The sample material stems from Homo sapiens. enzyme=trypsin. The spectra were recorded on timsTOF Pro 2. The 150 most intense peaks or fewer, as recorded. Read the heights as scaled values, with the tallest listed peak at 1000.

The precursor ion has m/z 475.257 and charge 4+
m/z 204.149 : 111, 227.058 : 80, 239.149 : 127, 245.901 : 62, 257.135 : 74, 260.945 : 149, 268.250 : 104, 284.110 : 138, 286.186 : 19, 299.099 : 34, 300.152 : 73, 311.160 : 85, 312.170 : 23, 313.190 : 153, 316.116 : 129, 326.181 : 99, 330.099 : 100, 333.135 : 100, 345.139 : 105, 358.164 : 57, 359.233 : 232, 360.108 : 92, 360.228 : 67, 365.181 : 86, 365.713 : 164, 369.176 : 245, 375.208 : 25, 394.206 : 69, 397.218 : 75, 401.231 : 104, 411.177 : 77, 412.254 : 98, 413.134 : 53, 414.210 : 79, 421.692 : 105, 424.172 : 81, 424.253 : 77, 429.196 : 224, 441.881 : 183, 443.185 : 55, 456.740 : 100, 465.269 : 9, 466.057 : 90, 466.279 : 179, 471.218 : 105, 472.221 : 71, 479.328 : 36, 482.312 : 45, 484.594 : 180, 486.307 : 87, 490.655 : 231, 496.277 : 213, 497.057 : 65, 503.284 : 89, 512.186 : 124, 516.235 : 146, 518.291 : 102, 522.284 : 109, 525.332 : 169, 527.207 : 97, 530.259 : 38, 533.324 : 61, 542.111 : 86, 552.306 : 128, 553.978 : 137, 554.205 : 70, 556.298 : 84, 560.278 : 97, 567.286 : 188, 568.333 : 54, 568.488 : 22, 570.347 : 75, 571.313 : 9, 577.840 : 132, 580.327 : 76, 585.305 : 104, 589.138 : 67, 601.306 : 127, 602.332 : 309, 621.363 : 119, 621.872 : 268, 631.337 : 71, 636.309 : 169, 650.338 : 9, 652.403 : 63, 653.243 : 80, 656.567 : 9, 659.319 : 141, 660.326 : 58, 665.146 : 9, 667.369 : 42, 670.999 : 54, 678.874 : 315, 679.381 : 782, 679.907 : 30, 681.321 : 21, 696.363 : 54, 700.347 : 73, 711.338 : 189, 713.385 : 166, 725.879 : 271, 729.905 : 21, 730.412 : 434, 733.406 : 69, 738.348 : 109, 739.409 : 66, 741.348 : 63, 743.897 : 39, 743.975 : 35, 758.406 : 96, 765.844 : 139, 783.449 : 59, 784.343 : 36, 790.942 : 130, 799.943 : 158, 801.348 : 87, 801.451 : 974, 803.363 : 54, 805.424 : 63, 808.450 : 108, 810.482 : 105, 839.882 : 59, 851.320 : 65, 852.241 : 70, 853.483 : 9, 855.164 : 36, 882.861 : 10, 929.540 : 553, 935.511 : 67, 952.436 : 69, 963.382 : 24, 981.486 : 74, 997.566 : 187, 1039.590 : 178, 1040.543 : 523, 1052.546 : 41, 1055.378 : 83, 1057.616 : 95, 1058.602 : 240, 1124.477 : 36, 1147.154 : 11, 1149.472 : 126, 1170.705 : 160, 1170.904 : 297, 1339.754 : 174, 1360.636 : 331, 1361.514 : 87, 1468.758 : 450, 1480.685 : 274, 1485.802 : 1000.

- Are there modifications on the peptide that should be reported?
  No, nothing to report.

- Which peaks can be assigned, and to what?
  300.152 → b3+
359.233 → y3+
365.713 → y6++
401.231 → y7++
429.196 → int EGLE
465.269 → y8++
585.305 → y5-NH3+
602.332 → y5+
621.363 → y11++
678.874 → y12++
713.385 → y6-NH3+
730.412 → y6+
783.449 → y7-H2O+
790.942 → y14-H2O++
799.943 → y14++
801.451 → y7+
929.540 → y8+
1039.590 → y9-H2O+
1057.616 → y9+
1170.705 → y10+
1339.754 → y12-NH3+
1468.758 → y13-NH3+
1485.802 → y13+

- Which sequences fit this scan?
  1. LEGLEDALQKAKQDLAR | fairly confident, 90%

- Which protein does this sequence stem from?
  Keratin, type II cytoskeletal 6A (KRT6A, P02538), residues 427 to 443 (not unique: other genes encoding it, 2).

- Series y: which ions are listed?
  y3, y5, y6, y7, y8, y9, y10, y11, y12, y13 and y14.